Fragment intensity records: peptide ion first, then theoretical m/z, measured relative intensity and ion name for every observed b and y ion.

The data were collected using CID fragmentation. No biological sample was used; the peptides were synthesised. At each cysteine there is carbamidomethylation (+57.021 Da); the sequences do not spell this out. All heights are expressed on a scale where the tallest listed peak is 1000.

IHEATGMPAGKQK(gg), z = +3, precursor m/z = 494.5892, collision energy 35
[251.150] 10 b2
[261.156] 10 y1
[370.673] 50 b7++
[371.714] 1000 y6++
[419.200] 50 b8++
[454.718] 40 b9++
[483.229] 10 b10++
[517.309] 10 y3
[574.331] 110 y4
[609.299] 50 b6
[611.306] 30 b12++
[616.309] 30 y11++
[645.368] 50 y5
[684.838] 30 y12++
[740.340] 310 b7
[742.421] 140 y6

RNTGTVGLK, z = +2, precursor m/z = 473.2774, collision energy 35
[147.113] 160 y1
[260.197] 70 y2
[271.151] 20 b2
[315.172] 20 b6++
[317.218] 240 y3
[343.683] 40 b7++
[372.199] 40 b3
[395.227] 10 y8++
[400.225] 20 b8++
[416.287] 90 y4
[429.220] 40 b4
[517.334] 20 y5
[530.268] 120 b5
[574.356] 50 y6
[629.337] 310 b6
[675.404] 30 y7
[686.358] 680 b7
[789.446] 90 y8
[799.442] 1000 b8

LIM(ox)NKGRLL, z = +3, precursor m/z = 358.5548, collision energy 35
[201.147] 10 y3++
[227.175] 50 b2
[229.658] 10 y4++
[337.189] 50 b6++
[350.727] 30 y6++
[424.245] 1000 y7++
[458.309] 50 y4
[471.781] 10 b8++
[480.787] 740 y8++
[488.254] 20 b4

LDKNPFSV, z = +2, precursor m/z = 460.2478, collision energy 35
[205.118] 650 y2
[229.118] 417 b2
[346.192] 33 y6++
[352.187] 33 y3
[357.213] 83 b3
[358.192] 83 b6++
[401.708] 767 b7++
[403.706] 17 y7++
[449.239] 250 y4
[471.256] 233 b4
[563.282] 150 y5
[568.309] 50 b5
[691.377] 1000 y6
[715.377] 883 b6
[802.409] 383 b7
[806.404] 367 y7

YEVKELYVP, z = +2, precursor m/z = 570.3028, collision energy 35
[215.139] 50 y2
[293.113] 50 b2
[392.182] 30 b3
[463.237] 20 b7++
[491.286] 30 y4
[512.771] 430 b8++
[520.277] 30 b4
[748.424] 20 y6
[762.403] 50 b6
[847.492] 60 y7
[925.467] 150 b7
[1024.535] 1000 b8

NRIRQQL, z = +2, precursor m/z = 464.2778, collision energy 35
[271.151] 714 b2
[334.701] 714 b5++
[384.235] 714 b3
[398.730] 857 b6++
[540.336] 428 b4
[544.320] 428 y4
[657.404] 1000 y5

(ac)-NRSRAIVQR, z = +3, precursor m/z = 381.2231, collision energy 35
[157.085] 110 b2++
[175.119] 270 y1
[201.627] 40 y3++
[258.169] 20 y4++
[278.651] 520 b4++
[293.687] 20 y5++
[303.178] 290 y2
[313.162] 140 b2
[314.170] 100 b5++
[370.712] 280 b6++
[371.738] 180 y6++
[400.194] 70 b3
[402.246] 740 y3
[415.254] 470 y7++
[420.246] 370 b7++
[484.275] 1000 b8++
[493.304] 410 y8++
[515.330] 270 y4
[556.295] 10 b4
[586.367] 310 y5

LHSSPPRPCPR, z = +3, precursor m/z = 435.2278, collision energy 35
[251.150] 330 b2
[338.182] 30 b3
[388.214] 10 b7++
[391.708] 280 y6++
[425.214] 20 b4
[440.235] 20 y7++
[483.751] 230 y8++
[522.267] 20 b5
[527.267] 1000 y9++
[529.255] 40 y4
[595.796] 60 y10++

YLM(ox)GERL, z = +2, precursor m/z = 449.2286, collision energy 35
[277.155] 310 b2
[288.203] 50 y2
[311.155] 120 y5++
[367.697] 100 y6++
[383.681] 120 b6++
[417.246] 190 y3
[424.190] 160 b3
[474.267] 450 y4
[610.254] 20 b5
[621.302] 1000 y5
[734.387] 50 y6
[766.355] 20 b6

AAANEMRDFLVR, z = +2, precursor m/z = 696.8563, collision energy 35
[274.187] 20 y2
[387.271] 40 y3
[403.238] 20 y6++
[430.190] 110 b8++
[457.204] 30 b5
[468.758] 270 y7++
[533.279] 20 y8++
[534.340] 930 y4
[560.266] 10 b10++
[588.245] 10 b6
[590.301] 10 y9++
[625.819] 40 y10++
[649.367] 150 y5
[661.338] 40 y11++
[744.346] 60 b7
[859.373] 1000 b8
[936.508] 30 y7
[1006.441] 90 b9
[1119.525] 190 b10
[1218.594] 360 b11